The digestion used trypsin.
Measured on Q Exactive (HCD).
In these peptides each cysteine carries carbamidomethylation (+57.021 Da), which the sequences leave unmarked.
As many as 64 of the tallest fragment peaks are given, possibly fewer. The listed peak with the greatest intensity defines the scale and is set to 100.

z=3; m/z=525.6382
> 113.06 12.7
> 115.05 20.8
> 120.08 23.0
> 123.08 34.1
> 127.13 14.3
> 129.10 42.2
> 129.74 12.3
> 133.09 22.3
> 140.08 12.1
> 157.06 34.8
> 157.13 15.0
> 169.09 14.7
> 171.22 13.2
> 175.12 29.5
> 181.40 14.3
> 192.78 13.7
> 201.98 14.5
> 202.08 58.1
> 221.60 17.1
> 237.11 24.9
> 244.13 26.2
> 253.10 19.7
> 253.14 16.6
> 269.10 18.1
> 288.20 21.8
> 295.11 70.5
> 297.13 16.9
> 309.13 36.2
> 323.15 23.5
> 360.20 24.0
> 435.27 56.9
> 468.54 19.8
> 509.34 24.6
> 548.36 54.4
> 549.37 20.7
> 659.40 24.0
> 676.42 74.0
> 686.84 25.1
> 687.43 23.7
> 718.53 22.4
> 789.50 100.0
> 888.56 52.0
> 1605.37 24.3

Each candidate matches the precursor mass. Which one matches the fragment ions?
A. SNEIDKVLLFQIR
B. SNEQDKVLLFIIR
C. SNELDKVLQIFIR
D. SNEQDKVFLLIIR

SNELDKVLQIFIR, candidate C. Matched fragment ions of the b and y series: 6 for A, 4 for B, 8 for C and 3 for D.

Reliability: 99%
Annotation: 120.08: Imm-F | 175.12: y1 | 202.08: b2 | 288.20: y2 | 435.27: y3 | 548.36: y4 | 659.40: y5-NH3 | 676.42: y5 | 789.50: y6 | 888.56: y7